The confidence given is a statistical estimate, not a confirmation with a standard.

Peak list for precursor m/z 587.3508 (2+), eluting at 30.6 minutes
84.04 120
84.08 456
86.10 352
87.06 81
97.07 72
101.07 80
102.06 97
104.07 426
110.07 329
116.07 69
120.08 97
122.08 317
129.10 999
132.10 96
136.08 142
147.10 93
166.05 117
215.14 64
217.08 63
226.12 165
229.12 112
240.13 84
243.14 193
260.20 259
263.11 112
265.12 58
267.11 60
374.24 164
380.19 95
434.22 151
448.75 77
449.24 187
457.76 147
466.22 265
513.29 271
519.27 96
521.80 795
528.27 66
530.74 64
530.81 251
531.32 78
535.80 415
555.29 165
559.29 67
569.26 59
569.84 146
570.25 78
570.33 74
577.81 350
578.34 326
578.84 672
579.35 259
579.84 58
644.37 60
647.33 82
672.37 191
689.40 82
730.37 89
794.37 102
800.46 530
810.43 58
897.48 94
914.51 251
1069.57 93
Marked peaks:
84.04	imm E-H2O
84.08	imm K-NH3
86.10	imm L/I
87.06	imm N
102.06	imm E
132.10	y1
260.20	y2
374.24	y3
448.75	b8-H2O++
449.24	b8-NH3++
457.76	b8++
513.29	b9-NH3++
521.80	b9++
559.29	b5
578.34	p-H2O++
578.84	p-NH3++
672.37	b6
800.46	b7
897.48	b8-NH3
914.51	b8
Putative peptide: REVSSLKNKL
Confidence in the match: 0.99
Modifications: none
Error: -0.6 ppm
Cleavages seen: 5 of 9
Protein: Myosin-9 (MYH9, P35579)
Observed mass: 1172.687 Da

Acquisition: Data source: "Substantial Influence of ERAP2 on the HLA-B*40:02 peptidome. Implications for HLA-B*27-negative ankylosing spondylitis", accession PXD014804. Biological source: Homo sapiens. Sample conditions: strain: HMy2.C1R transfected with HLA-B*40:02; material: B lymphoblastoid cells; extract: HLA class I-bound peptides (W6/32 immunoaffinity, acid elution). Digestion: none; peptides measured without protease treatment. Note that the data were acquired on Q Exactive with HCD fragmentation.